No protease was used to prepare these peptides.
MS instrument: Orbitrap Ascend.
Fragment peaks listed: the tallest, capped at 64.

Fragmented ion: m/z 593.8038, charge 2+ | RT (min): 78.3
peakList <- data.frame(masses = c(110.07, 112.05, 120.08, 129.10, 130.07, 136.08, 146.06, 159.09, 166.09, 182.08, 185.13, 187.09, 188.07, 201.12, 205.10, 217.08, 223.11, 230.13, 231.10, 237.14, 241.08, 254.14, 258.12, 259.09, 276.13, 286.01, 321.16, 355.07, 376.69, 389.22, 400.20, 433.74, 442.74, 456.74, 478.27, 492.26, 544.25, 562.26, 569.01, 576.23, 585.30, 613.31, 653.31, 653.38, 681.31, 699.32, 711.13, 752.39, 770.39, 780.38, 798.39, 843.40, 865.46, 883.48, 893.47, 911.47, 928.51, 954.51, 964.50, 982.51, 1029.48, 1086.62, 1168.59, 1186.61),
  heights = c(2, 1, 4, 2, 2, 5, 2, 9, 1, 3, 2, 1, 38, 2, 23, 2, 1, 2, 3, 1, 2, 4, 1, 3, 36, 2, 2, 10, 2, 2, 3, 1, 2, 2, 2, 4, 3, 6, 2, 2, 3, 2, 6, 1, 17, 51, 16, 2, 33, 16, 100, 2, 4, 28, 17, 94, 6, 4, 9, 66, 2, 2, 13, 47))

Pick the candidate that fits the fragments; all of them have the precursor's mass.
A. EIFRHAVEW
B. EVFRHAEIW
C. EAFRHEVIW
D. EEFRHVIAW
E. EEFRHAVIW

EEFRHVIAW, candidate D. Ion matches (b and y): 2 for A, 2 for B, 3 for C, 10 for D and 6 for E.

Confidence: near certain, 99%
Peak labels:
205.10,y1
276.13,y2
389.22,y3
928.51,y7
259.09,b2
562.26,b4
699.32,b5
798.39,b6
911.47,b7
982.51,b8
187.09,y1-H2O
258.12,y2-H2O
241.08,b2-H2O
544.25,b4-H2O
681.31,b5-H2O
780.38,b6-H2O
893.47,b7-H2O
964.50,b8-H2O
231.10,a2
770.39,a6
883.48,a7
954.51,a8
1186.61,prec
185.13,internal-IA
237.14,internal-HV
110.07,immonium H
120.08,immonium F
159.09,immonium W